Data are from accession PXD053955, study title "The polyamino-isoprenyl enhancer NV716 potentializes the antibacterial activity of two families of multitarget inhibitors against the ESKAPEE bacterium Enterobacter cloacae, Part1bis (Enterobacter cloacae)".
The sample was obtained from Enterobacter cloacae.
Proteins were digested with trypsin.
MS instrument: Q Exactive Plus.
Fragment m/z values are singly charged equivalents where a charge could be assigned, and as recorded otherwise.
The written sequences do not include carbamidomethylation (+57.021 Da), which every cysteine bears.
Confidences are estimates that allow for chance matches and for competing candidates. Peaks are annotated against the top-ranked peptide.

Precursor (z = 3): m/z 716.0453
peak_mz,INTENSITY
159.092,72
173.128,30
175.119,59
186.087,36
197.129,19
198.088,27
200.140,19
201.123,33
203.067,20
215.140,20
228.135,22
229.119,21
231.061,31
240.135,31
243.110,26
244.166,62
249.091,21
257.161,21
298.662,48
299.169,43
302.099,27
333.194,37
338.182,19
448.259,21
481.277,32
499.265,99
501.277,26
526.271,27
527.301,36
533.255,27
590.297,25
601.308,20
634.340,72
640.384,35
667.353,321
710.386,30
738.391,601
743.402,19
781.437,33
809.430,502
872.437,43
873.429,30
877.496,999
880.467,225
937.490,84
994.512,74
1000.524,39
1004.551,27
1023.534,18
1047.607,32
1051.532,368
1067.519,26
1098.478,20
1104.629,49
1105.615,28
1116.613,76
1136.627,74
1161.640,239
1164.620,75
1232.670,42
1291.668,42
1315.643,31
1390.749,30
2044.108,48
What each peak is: no assignments
Possible sequences: no peptide assigned
Measured neutral mass: 2145.114 Da